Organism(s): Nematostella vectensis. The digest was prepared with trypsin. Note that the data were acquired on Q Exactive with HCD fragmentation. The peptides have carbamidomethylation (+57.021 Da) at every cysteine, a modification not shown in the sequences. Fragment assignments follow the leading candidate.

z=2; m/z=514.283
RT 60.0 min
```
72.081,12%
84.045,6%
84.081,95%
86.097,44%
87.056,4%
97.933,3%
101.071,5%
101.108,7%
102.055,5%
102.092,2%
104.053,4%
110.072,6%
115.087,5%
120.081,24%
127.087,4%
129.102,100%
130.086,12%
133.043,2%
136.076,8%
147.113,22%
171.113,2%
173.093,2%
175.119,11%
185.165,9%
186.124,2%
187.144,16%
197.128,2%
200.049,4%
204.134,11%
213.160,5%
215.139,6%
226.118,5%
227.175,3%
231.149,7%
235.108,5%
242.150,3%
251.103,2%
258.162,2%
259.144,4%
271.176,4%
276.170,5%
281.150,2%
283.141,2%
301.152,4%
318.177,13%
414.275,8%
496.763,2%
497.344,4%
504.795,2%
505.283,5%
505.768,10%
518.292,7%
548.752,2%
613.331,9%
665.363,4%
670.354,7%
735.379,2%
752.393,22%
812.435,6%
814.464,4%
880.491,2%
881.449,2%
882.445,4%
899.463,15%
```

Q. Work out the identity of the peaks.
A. 129.102 y1-H2O; 84.081 imm. K-NH3; 86.097 imm. L/I; 120.081 imm. F; 752.393 y7; 147.113 y1; 899.463 y8; 318.177 y3; 130.086 y1-NH3; 204.134 y2; 505.768 parent-NH3++; 518.292 y5; 101.108 a1; 276.170 b2; 87.056 imm. N; 665.363 y6; 301.152 y3-NH3; 259.144 b2-NH3; 186.124 y2-H2O; 881.449 b8; 258.162 b2-H2O

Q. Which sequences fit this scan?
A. KFSFSINGK [very strong]

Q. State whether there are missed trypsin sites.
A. 1, located after K1.

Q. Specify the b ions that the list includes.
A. b2 and b8.

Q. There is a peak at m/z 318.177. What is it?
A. For m/z 318.177, the assignment is y3: the last 3 residues (NGK), charge 1+.

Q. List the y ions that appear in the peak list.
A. y1, y2, y3, y5, y6, y7 and y8.